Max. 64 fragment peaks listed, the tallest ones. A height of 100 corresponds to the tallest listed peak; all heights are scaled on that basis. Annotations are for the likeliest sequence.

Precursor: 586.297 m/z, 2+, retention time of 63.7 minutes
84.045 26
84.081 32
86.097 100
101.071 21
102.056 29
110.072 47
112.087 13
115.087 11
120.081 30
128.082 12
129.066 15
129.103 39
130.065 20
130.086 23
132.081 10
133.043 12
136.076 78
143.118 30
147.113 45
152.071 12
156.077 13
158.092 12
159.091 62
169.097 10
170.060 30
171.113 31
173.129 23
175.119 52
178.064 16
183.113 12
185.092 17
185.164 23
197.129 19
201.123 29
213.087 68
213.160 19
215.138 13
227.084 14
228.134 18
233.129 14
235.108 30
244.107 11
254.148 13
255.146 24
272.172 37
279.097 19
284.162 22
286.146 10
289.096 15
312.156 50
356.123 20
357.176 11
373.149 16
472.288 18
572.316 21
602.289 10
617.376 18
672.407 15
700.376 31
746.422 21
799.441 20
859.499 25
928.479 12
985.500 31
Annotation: {"175.119": "y1", "272.172": "y2", "572.316": "y5", "700.376": "y6", "799.441": "y7", "928.479": "y8", "985.500": "y9", "244.107": "b2", "373.149": "b3", "158.092": "y1-NH3", "255.146": "y2-NH3", "284.162": "int SVP", "357.176": "int EVQ", "84.045": "E-H2O immonium", "101.071": "Q immonium", "102.056": "E immonium", "112.087": "R-NH3 immonium", "159.091": "W immonium"}
Candidate sequences:
#1 WGEVQNSVPR: 99%
Modified residues: none
Formula: C51H78N16O16
Calculated mass: 1170.5782 Da
Explained intensity: 28%
Protein match: Alpha-actinin, sarcomeric (atn-1, Q23158)
Protein positions: 636-645
Neutral mass: 1170.579 Da
Order taken from the database: N6-V8

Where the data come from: The study's record names Caenorhabditis elegans and Homo sapiens. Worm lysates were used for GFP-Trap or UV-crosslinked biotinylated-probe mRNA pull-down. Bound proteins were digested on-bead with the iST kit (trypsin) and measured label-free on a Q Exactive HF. Protease used: trypsin. For these measurements the instrument was Q Exactive HF and fragmentation was done by HCD.